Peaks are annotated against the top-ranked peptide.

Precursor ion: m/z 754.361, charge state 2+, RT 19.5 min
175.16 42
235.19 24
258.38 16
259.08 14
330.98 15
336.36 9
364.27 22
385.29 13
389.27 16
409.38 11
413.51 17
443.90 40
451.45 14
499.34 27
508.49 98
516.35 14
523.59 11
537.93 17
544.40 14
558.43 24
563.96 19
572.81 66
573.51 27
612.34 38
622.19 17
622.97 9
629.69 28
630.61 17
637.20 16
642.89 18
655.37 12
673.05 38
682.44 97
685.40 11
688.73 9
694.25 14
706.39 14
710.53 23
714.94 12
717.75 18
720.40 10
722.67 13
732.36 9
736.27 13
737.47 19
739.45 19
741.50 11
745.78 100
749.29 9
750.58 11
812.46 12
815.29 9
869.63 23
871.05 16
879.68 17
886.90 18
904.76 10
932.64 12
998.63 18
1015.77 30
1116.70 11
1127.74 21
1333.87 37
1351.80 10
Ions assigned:
m/z 175.16: y1 +R
m/z 558.43: y4 +QRV
m/z 629.69: y5 +A
m/z 443.90: y8(2+) +GAE
m/z 1015.77: y9 +E
m/z 508.49: y9(2+)
m/z 572.81: y10(2+) +E
m/z 673.05: y12(2+) +AE
m/z 235.19: b2 +YA
m/z 364.27: b3 +E
m/z 622.19: b5 +EE
m/z 750.58: b7 +GA
m/z 879.68: b8 +E
m/z 1333.87: b12
m/z 413.51: y3-NH3
m/z 741.50: y6-NH3
m/z 869.63: y8-NH3
m/z 998.63: y9-NH3
m/z 1127.74: y10-NH3
m/z 732.36: b7-H2O
m/z 932.64: b9-H2O
m/z 336.36: a3
m/z 745.78: p-H2O(2+)
Assignment: YAEEEGAEAQRVR
ID confidence: confident, 99%
Mods: none
Formula: C62H98N20O24
Theoretical neutral mass: 1506.7063 Da
Intensity explained: 50%
Backbone bonds with an ion: 9 of 12
Observed mass: 1506.707 Da
Residues whose order the peaks leave open: G6-A7, Q10-V12

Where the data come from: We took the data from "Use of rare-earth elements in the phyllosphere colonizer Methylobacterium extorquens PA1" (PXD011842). Organism(s): Methylorubrum extorquens PA1. Experimental condition: strain: PA1; material: bacterial cells. Protein digestion was performed with trypsin. Measured on Orbitrap Fusion (HCD). The fragment scans are low resolution (about ±0.5 m/z).